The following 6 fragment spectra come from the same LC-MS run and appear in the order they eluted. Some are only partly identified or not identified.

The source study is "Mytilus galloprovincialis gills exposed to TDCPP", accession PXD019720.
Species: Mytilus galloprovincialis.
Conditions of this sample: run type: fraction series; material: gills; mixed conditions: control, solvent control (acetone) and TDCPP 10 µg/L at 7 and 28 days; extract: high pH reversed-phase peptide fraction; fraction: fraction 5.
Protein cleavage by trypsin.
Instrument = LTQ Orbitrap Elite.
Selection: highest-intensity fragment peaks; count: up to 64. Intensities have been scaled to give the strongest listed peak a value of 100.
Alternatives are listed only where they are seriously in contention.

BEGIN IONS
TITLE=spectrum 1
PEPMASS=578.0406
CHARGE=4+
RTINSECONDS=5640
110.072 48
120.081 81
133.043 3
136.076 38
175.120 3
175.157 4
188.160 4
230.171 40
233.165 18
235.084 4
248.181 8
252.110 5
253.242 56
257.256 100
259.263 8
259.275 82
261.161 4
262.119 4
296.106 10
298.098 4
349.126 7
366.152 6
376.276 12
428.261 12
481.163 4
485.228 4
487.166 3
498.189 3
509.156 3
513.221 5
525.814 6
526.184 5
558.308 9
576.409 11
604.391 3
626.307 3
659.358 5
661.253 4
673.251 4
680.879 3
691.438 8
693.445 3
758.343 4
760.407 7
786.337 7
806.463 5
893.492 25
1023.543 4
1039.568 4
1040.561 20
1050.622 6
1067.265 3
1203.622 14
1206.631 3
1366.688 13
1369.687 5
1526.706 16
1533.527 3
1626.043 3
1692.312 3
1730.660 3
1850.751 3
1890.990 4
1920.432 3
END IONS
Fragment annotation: 376.276 [y1] | 1050.622 [y5] | 525.814 [y5(2+)] | 680.879 [y7(2+)] | 261.161 [b2] | 626.307 [b5] | 786.337 [b6] | 233.165 [a2] | 758.343 [a6] | 366.152 [internal NNH] | 487.166 [internal C[Carbamidomethyl]YY] | 513.221 [internal FNNH] | 526.184 [internal NNHC[Carbamidomethyl]] | 110.072 [Imm-H] | 120.081 [Imm-F] | 133.043 [Imm-C(cam)] | 136.076 [Imm-Y] | 230.171 [tag ion]
Peptide matches:
- LFNNHC[Carbamidomethyl]YYFSDDK[TMT6plex]K[TMT6plex]: fair

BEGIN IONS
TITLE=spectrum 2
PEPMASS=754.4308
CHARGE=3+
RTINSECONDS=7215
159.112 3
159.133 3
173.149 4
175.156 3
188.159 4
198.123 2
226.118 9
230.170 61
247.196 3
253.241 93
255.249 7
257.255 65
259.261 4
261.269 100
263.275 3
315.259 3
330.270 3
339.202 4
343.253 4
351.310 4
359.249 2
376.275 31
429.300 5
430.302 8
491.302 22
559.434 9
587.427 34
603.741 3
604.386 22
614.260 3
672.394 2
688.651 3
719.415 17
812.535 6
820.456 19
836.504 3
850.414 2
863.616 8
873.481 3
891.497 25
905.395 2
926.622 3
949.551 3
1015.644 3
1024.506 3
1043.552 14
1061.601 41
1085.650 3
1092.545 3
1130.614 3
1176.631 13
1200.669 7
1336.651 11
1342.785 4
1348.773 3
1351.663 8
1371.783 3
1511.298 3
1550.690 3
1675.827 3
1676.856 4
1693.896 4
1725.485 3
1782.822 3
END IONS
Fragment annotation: 376.275 [y1] | 491.302 [y2] | 604.386 [y3] | 719.415 [y4] | 820.456 [y5] | 891.497 [y6] | 1061.601 [y8] | 1176.631 [y9] | 1336.651 [y10] | 587.427 [b1] | 812.535 [b3] | 1085.650 [b5] | 1200.669 [b6] | 359.249 [y1-17] | 873.481 [y6-18] | 559.434 [a1] | 339.202 [internal PQL] | 614.260 [internal PQLC[Carbamidomethyl]N[Deamidated]] | 230.170 [tag ion]
Peptide matches:
- [TMT6plex]-K[TMT6plex]PQLC[Carbamidomethyl]N[Deamidated]GLATDIDK[TMT6plex]: firm
Calculated mass: 2260.2706 Da
Bond coverage: 11 of 13
Protein: Link domain-containing protein (MGAL_10B058414, A0A8B6BRW7)

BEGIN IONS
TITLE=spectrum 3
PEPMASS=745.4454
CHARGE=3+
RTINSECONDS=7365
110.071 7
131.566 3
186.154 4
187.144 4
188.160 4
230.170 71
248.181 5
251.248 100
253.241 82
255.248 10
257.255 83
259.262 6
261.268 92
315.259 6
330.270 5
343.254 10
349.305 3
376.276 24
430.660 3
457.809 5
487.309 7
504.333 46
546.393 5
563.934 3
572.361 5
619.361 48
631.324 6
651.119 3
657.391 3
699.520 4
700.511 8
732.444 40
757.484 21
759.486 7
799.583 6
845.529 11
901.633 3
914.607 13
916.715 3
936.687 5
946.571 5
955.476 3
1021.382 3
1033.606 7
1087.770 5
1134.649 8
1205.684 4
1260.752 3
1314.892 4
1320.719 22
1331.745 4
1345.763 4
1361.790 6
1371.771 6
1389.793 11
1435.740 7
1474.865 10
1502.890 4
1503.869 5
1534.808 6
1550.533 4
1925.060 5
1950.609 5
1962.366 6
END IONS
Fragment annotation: 376.276 [y1] | 504.333 [y2] | 619.361 [y3] | 732.444 [y4] | 845.529 [y5] | 946.571 [y6] | 1033.606 [y7] | 1134.649 [y8] | 1320.719 [y10] | 1435.740 [y11] | 1534.808 [y12] | 343.254 [b1] | 700.511 [b2] | 799.583 [b3] | 914.607 [b4] | 457.809 [b4(2+)] | 1389.793 [b9] | 1502.890 [b10] | 487.309 [y2-17] | 315.259 [a1] | 572.361 [internal K[TMT6plex]VN[Deamidated]] | 230.170 [tag ion]
Peptide matches:
- [TMT6plex]-LK[TMT6plex]VN[Deamidated]GETSTIIDQK[TMT6plex]: firm
Calculated mass: 2233.3138 Da
Bond coverage: 12 of 13
Protein: DNA endonuclease RBBP8 (MGAL_10B029839, A0A8B6EYW9)

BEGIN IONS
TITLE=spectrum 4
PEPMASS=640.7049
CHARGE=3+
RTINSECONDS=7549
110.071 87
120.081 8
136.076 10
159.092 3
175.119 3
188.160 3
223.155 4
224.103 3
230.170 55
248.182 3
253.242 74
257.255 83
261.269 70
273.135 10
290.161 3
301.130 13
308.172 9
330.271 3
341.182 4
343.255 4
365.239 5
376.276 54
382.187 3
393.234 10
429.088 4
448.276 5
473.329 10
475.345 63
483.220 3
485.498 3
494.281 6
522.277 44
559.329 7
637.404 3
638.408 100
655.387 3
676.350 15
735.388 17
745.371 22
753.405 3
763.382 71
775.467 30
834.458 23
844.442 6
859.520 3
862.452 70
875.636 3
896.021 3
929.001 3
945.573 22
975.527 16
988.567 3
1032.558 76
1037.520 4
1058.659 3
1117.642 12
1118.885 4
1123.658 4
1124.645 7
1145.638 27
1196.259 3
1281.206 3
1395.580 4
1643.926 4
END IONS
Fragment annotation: 376.276 [y1] | 475.345 [y2] | 638.408 [y3] | 775.467 [y4] | 945.573 [y6] | 1058.659 [y7] | 393.234 [b1] | 522.277 [b2] | 676.350 [b4] | 763.382 [b5] | 862.452 [b6] | 975.527 [b7] | 1032.558 [b8] | 1145.638 [b9] | 745.371 [b5-18] | 844.442 [b6-18] | 365.239 [a1] | 494.281 [a2] | 735.388 [a5] | 834.458 [a6] | 1117.642 [a9] | 273.135 [internal HY-28] | 301.130 [internal HY] | 308.172 [internal GLH] | 341.182 [internal PGSV] | 110.071 [Imm-H] | 136.076 [Imm-Y] | 230.170 [tag ion]
Peptide matches:
- [TMT6plex]-YEPGSVIGLHYVK[TMT6plex]: fair

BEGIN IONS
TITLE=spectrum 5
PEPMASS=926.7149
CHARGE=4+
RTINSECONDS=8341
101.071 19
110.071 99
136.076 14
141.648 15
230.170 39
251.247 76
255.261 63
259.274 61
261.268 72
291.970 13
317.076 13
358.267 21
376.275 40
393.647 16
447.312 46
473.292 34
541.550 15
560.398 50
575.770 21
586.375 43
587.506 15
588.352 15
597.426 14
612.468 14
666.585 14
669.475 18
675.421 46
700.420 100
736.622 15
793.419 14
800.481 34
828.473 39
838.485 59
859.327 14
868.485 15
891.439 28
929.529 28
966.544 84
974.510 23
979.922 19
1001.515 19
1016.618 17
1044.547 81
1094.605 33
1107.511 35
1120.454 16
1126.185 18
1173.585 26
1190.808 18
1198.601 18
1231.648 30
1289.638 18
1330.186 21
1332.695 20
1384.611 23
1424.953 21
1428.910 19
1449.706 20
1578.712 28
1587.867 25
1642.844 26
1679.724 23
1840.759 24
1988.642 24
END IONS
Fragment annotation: 376.275 [y1] | 447.312 [y2] | 560.398 [y3] | 675.421 [y4] | 838.485 [y5] | 966.544 [y6] | 1094.605 [y7] | 1231.648 [y8] | 1332.695 [y9] | 1587.867 [y12] | 473.292 [b3] | 586.375 [b4] | 700.420 [b5] | 828.473 [b6] | 929.529 [b7] | 1044.547 [b8] | 1173.585 [b9] | 358.267 [a2] | 800.481 [a6] | 101.071 [Imm-Q] | 110.071 [Imm-H] | 136.076 [Imm-Y] | 230.170 [tag ion]
Peptide matches:
- [TMT6plex]-GVSLNQTDEN[Deamidated]GC[Carbamidomethyl]TPLHYAALTHQQYDLAK[TMT6plex]: good
Calculated mass: 3702.8354 Da
Bond coverage: 17 of 28
Protein: Poly [ADP-ribose] polymerase (MGAL_10B032600, A0A8B6CYA7)

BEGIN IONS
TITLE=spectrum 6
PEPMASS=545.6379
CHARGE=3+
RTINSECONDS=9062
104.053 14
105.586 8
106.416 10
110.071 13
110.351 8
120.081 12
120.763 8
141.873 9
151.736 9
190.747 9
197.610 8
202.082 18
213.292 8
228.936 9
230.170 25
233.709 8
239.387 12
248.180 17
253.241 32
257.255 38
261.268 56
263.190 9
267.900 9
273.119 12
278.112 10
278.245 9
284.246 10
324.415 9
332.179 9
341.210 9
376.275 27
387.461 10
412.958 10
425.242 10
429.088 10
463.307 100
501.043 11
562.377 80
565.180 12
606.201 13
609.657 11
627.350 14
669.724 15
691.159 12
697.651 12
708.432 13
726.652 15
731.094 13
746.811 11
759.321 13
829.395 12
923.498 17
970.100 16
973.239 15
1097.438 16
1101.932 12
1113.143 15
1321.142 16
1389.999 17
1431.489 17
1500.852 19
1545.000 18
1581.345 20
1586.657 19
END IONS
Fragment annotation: 376.275 [y1] | 463.307 [y2] | 562.377 [y3] | 202.082 [b3] | 273.119 [b4] | 627.350 [b7] | 829.395 [b9] | 104.053 [Imm-M] | 230.170 [tag ion]
Peptide matches:
- SGGAQLLSDMIVSK[TMT6plex]: firm
Calculated mass: 1633.8912 Da
Bond coverage: 7 of 13